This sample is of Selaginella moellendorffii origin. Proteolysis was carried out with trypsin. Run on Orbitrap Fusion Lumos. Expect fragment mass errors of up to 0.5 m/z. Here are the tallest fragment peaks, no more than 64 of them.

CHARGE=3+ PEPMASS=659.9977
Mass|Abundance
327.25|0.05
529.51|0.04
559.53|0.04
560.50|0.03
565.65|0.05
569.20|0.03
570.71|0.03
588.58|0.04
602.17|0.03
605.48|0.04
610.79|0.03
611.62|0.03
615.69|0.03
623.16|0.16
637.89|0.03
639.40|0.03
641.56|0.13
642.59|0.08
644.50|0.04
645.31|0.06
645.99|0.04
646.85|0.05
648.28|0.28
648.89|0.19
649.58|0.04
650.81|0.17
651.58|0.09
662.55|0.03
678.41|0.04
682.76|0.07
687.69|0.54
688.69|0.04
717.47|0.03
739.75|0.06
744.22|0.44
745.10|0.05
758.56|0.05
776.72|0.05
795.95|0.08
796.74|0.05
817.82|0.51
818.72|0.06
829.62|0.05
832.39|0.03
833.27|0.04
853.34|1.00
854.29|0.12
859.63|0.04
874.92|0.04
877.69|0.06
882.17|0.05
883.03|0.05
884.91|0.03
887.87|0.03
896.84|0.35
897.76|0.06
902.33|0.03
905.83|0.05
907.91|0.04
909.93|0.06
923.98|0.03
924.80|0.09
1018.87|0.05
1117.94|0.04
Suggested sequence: WSAFIEDW(diox)IEIGRPAR [likely]
Ions assigned: 623.16 is y10^2, 687.69 is y11^2, 744.22 is y12^2, 817.82 is y13^2, 853.34 is y14^2, 896.84 is y15^2